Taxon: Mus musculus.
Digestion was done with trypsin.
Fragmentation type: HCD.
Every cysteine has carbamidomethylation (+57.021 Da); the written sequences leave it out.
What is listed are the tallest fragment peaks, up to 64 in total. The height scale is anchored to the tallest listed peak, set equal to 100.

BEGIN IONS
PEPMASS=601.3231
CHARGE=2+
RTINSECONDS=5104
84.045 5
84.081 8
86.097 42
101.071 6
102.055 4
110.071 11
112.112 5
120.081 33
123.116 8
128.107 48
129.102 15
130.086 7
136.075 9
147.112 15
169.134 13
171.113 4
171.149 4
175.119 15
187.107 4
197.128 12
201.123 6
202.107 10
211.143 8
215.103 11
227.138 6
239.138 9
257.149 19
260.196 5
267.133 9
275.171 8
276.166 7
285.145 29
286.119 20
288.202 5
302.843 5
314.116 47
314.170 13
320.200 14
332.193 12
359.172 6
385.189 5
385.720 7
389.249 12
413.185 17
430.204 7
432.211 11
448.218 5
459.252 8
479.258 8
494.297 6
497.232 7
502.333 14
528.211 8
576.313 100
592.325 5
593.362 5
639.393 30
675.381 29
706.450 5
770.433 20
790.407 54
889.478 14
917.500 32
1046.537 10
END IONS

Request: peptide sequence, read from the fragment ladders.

The precursor's neutral mass is 1200.632 Da, given m/z 601.3231 and charge 2+.

y fragments, read from the C-terminus, starting with one water and one proton (19.018):
y1 175.119: +156.101 = R
y2 276.166: +101.047 = T
y3 389.249: +113.083 = L/I
y4 502.333: +113.084 = L/I
y5 639.393: +137.060 = H
y6 770.433: +131.040 = M
y7 917.500: +147.067 = F
y8 1046.537: +129.037 = E
Spacing between the final y ion and MH+: 155.10 = L/I with the terminal +42.01

b ions in order from the N-terminus, measured from a proton (1.007):
b2 285.145: +284.138 = maybe F + H; order not shown
b3 432.211: +147.066 = F

The spectrum is assigned to (+42.01)-LEFMHILTR, calculated mass 1200.633 Da. The mass differences alone cannot distinguish L from I.

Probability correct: 85%
Annotated peaks:
128.107 → a1
86.097 → immonium L/I
120.081 → immonium F
917.500 → y7
639.393 → y5
285.145 → b2
770.433 → y6
257.149 → a2
175.119 → y1
502.333 → y4
320.200 → y5 2+
389.249 → y3
110.071 → immonium H
432.211 → b3
1046.537 → y8
267.133 → b2-H2O
459.252 → y7 2+
276.166 → y2
385.720 → y6 2+
84.045 → immonium E-H2O
102.055 → immonium E